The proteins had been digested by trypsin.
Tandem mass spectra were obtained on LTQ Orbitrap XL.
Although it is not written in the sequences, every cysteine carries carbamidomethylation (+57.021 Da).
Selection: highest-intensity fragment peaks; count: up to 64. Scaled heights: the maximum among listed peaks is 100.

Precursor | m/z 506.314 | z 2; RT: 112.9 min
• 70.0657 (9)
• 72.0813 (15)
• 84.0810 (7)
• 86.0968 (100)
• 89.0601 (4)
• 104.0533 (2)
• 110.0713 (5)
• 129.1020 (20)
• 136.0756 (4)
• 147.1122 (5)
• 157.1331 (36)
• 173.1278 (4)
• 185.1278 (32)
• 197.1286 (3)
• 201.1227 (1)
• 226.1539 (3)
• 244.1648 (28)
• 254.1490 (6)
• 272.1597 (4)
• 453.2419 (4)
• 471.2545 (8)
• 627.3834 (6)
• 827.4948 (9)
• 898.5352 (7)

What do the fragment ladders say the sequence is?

With m/z 506.314 and charge 2+, the precursor has a neutral mass of 1010.613 Da.

Here is the y series, read from the C-terminus and starting from water plus a proton (19.018):
y1 147.1122: +128.0944 = K
y2 244.1648: +97.0526 = P
y? 627.3834: +383.2186 = an unread stretch
y? 827.4948: +200.1114 = tentatively L/I + S, or T + V, order unknown
y? 898.5352: +71.0404 = A
Subtract the last y ion from the whole peptide (MH+): 113.09 = L/I

b series | from N-terminus | start H+ (1.007):
b2 185.1278: +184.1205 = tentatively A + L/I, order unknown
b3 272.1597: +87.0319 = S

Given the precursor mass, the b ion at 272.1597 and the y ion at 627.3834 break bonds that are 113.08 apart: L/I

Combined: LASL[383.2186 Da]PK. These steps give only the mass of each gap. L = Leu or Ile.

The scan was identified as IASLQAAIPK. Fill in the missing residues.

383.2186: QAAI, 383.217 by calculation
Its calculated mass is 1010.612 Da, and the precursor gives 1010.613.

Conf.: confident, 99%
Marked peaks: y1 = 147.11, y2 = 244.16, y6 = 627.38, y8 = 827.49, y9 = 898.54, b2 = 185.13, b3 = 272.16, y1-H2O = 129.10, y2-H2O = 226.15, b3-H2O = 254.15, a2 = 157.13, internal-SL-CO = 173.13, internal-SL = 201.12, immonium P = 70.07, immonium K-NH3 = 84.08, immonium L/I = 86.10